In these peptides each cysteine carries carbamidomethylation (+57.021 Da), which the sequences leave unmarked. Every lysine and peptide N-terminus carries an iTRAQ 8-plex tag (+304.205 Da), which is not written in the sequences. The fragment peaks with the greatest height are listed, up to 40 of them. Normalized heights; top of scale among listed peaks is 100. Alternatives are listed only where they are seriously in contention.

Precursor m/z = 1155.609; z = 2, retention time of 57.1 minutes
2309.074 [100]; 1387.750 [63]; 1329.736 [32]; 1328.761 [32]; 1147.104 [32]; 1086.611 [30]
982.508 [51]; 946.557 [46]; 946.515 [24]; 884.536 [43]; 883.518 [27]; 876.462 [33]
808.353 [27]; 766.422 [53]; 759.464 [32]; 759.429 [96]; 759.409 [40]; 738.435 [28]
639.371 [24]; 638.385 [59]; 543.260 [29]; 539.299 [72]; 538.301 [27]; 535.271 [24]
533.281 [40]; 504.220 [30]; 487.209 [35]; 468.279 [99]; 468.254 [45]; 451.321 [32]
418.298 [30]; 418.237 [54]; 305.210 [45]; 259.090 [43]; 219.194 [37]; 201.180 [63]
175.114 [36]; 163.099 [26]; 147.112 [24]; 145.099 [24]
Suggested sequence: YAVQTDIEVLDLLDTAAR
Chance of being right: 0.90
Mods: only the fixed ones | Molecular formula: C95[13C]7H168N25[15N]O34 | Calculated mass: 2309.2421 Da | Intensity explained: 29% | Bond coverage: 6 of 17 | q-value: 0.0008 | Order not fixed by the main ion series: A2-V3, Q4-D6, I7-E8, V9-D11, L12-D14, T15-R18
Ions assigned: 418.237 [y4]; 759.429 [y7]; 1086.611 [y10]; 1328.761 [y12]; 468.279 [b1]; 638.385 [b3]; 982.508 [b6]; 1147.104 [prec-NH3^2]; 305.210 [whole tag]

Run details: The sample originates from Arachis hypogaea. Experimental condition: run type: fraction series; material: shell; extract: high-pH reversed-phase peptide fraction; itraq channels: mixed treatment conditions. The proteins had been digested by trypsin. The mass spectrometer was TripleTOF 5600.